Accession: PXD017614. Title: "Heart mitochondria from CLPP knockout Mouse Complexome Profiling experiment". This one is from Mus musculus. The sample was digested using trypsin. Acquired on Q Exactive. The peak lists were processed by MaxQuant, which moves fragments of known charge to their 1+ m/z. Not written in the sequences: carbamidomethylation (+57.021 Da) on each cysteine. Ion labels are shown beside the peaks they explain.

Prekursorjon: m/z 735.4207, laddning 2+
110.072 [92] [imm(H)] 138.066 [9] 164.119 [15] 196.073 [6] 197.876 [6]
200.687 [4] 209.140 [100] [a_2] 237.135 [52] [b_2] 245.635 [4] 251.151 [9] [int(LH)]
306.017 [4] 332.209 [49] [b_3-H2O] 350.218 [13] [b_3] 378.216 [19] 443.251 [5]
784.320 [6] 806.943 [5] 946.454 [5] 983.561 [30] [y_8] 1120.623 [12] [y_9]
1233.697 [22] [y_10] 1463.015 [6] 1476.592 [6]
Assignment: HVLHVQLNRPEK (fairly confident, 90%)
Modified residues: none
Molecular formula: C65H108N22O17
Mass error: +0.4 ppm
Share of listed intensity explained: 79%
Cleavages seen: 3 of 11
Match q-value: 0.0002
Protein: Delta(3,5)-Delta(2,4)-dienoyl-CoA isomerase, mitochondrial (Ech1, O35459)
Precursor neutral mass: 1468.827 Da